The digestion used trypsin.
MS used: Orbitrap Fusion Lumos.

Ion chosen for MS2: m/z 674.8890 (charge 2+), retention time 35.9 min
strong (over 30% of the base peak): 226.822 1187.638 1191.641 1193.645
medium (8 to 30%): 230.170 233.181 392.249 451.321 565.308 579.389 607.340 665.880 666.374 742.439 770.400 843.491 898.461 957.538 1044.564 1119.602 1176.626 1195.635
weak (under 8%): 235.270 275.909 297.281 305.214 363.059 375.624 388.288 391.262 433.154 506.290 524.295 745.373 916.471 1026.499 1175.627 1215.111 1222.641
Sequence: (+304.21)-SNYTAGK(+304.21)
Conf.: 0.50
Runners-up: (+304.21)-SNTYAGK(+304.21) - 0.40
The order of two neighbouring residues is in doubt.
Measured neutral mass: 1347.763 Da
Explained peaks for the first candidate:
305.214	tag ion
392.249	b1
451.321	y1
506.290	b2
665.880	precursor-18^2+
666.374	precursor-17^2+
770.400	b4
843.491	y5
898.461	b6
957.538	y6